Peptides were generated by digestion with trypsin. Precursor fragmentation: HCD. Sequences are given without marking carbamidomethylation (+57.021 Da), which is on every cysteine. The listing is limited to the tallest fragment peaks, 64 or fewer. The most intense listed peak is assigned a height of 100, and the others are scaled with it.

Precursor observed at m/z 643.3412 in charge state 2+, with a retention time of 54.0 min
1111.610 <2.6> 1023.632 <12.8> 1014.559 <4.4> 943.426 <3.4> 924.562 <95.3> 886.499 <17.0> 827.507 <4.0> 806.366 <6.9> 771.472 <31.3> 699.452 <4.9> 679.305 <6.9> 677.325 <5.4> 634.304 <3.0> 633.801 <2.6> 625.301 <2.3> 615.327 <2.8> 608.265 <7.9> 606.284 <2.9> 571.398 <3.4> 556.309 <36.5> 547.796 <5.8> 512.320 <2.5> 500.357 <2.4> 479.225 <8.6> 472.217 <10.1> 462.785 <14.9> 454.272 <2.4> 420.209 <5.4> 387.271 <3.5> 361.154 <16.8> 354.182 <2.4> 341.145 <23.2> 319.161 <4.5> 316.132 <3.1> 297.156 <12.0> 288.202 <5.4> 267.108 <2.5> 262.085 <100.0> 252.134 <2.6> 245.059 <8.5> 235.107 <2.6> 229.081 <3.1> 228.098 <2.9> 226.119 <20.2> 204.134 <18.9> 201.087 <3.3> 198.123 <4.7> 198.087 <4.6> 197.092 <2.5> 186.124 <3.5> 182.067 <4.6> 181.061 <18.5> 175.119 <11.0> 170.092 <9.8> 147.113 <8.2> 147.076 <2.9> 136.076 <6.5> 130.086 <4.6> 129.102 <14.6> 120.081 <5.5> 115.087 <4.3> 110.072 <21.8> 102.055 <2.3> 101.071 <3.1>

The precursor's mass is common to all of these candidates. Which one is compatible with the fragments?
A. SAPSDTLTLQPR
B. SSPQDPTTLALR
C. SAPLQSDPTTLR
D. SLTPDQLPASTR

Answer: B

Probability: 99%
Ions assigned:
y10^2 556.309
y7 771.472
y8 886.499
y1 175.119
y10-17^2 547.796
y2 288.202
y9 1014.559
immonium Q 101.071
a2 147.076
y10 1111.610
Looks chimeric with: NM[Oxidation]VPQQALVIR, charge 2, m/z 642.86; its peaks: b2 262.085, b3 361.154, y3 387.271, y4 500.357, y6 699.452, y7 827.507, y8 924.562, y9 1023.632